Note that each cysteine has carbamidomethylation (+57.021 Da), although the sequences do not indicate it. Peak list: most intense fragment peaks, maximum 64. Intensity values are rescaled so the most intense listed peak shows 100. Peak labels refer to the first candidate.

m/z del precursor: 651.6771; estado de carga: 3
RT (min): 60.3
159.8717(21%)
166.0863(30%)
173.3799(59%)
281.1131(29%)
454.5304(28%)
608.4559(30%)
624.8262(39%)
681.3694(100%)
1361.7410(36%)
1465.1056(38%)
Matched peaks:
  166.0863 y1
  281.1131 y2
  624.8262 b11(2+)
  681.3694 b12(2+)
  1361.7410 b12
Shortlist:
1. DDHIIAKPQMVLPLTDF (90%)
Chemical formula: C89H141N21O26S
Mass error: +0.9 ppm
Explained intensity: 57%
Bonds covered: 4 of 16
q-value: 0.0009
Protein match: Heavy metal-binding domain-containing protein (FEAC_28580, A0A0D8FQK1)
Observed mass: 1952.009 Da
Order taken from the database: D1-V11, P13-T15

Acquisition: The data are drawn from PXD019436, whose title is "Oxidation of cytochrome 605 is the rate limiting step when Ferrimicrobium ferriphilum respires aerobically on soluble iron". Species of origin: Ferrimicrobium acidiphilum DSM 19497. Sample details: strain: DSM 19497; material: cells. Proteolytic enzyme: trypsin. MS instrument: Orbitrap Fusion | fragmentation: HCD.